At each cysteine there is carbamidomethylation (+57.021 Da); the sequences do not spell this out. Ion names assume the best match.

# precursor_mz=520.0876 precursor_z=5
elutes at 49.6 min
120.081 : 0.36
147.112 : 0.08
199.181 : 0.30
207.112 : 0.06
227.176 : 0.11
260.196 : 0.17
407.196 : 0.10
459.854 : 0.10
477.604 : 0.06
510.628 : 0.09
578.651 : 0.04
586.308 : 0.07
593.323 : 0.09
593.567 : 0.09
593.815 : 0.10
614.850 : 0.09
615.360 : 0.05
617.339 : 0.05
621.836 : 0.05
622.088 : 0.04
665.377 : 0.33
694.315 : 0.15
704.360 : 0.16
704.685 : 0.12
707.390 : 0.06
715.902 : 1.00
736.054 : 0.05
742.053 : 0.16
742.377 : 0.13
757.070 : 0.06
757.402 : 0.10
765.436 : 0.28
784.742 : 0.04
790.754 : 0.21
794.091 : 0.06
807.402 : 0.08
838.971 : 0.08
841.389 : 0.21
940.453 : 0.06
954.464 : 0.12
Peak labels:
  147.112 y1 +K
  260.196 y2 +I
  614.850 y10 2+
  665.377 y11 2+ +T
  715.902 y12 2+ +T
  477.604 y12 3+
  765.436 y13 2+ +V
  510.628 y13 3+
  838.971 y14 2+ +F
  757.070 y19 3+
  790.754 y20 3+ +T
  227.176 b2 +IL
  707.390 y12-NH3 2+
  199.181 a2
  120.081 imm(F)
  757.402 y19 3+ M+1
Match: ILTERGYSFVTTAEREIVRDIK
Reliability: probable, 90%
PTMs: none | Error: -0.2 ppm | Backbone bonds with an ion: 9 of 21 | Residues whose order the peaks leave open: E4-S8, A13-D20

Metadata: The biological source of the sample is Homo sapiens. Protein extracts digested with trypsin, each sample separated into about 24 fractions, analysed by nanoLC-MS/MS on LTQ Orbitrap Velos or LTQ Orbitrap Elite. Proteins were proteolysed with trypsin. Fragment ions were generated by HCD.